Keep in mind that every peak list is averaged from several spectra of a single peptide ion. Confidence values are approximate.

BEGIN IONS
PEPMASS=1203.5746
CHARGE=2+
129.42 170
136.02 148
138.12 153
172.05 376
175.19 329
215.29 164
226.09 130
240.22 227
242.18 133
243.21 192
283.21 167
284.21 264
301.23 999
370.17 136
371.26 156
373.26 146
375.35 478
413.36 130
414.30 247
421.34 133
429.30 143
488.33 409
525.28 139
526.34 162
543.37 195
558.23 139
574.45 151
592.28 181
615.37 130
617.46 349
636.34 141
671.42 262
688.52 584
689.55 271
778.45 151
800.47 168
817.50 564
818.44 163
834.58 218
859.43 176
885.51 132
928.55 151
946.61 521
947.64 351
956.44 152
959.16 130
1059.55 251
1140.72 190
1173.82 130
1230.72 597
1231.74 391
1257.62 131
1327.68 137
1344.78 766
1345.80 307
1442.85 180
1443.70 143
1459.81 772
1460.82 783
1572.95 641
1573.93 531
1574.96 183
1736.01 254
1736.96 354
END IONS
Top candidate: NGEIEQYLDNGNIEEAELSLR, high
Theoretical neutral mass: 2405.1347 Da; Matched intensity: 72%; Bonds covered: 18 of 20
Fragment ions: 172.05 b2 | 175.19 y1 | 283.21 b3-H2O | 284.21 b3-NH3 | 301.23 b3 | 375.35 y3 | 414.30 b4 | 488.33 y4 | 525.28 b5-H2O | 526.34 b5-NH3 | 543.37 b5 | 617.46 y5 | 671.42 b6 | 688.52 y6 | 689.55 y6 M+1 | 800.47 y7-NH3 | 817.50 y7 | 818.44 y7 M+1 | 834.58 b7 | 928.55 y8-H2O | 946.61 y8 | 1059.55 y9 | 1173.82 y10 | 1230.72 y11 | 1231.74 y11 M+1 | 1327.68 y12-NH3 | 1344.78 y12 | 1345.80 y12 M+1 | 1442.85 b13-H2O or y13-NH3 | 1459.81 y13 | 1460.82 b13 | 1572.95 y14 | 1573.93 y14 M+1 | 1736.01 y15

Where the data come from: The sample was obtained from Zea mays. Fragmented by HCD. Fragment masses are of low resolution, good to about 0.5 m/z.